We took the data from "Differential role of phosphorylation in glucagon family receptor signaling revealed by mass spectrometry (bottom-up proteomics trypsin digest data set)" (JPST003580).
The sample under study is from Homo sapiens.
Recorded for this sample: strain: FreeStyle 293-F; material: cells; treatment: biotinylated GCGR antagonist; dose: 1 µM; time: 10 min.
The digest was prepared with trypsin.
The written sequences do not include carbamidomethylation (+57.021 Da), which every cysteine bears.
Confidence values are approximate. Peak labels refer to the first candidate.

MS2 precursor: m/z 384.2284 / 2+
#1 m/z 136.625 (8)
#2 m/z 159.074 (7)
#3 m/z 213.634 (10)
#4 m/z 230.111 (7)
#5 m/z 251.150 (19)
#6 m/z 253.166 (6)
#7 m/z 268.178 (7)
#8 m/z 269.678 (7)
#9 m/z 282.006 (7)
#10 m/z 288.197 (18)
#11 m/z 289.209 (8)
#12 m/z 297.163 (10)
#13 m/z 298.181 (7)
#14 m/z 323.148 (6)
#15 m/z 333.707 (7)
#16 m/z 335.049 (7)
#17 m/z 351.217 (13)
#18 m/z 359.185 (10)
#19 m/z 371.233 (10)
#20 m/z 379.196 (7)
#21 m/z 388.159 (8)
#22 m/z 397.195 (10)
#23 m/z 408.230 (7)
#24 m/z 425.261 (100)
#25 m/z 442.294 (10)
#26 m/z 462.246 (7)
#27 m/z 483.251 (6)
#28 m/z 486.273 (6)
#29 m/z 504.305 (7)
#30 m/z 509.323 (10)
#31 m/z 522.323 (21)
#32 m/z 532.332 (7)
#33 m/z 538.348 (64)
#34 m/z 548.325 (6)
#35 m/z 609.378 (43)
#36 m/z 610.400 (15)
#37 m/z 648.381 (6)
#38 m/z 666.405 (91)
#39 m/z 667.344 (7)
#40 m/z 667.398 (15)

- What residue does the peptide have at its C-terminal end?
  It is arginine (R).

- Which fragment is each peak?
  288.197 y2+ +LR; 425.261 y3+ +H; 538.348 y4+ +L; 269.678 y4++; 609.378 y5+ +A; 666.405 y6+ +G; 333.707 y6++; 159.074 b2+ +TG; 230.111 b3+ +A; 408.230 y3-NH3+; 462.246 b5-H2O+; 251.150 internal-LH

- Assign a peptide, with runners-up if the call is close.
  TGALHLR
Confidence: 99%

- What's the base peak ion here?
  That's y3+ at m/z 425.261, in other words the last 3 residues (HLR), charge 1+.

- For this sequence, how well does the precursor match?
  Taking 384.2298 as the calculated m/z, the error equals -3.5 ppm.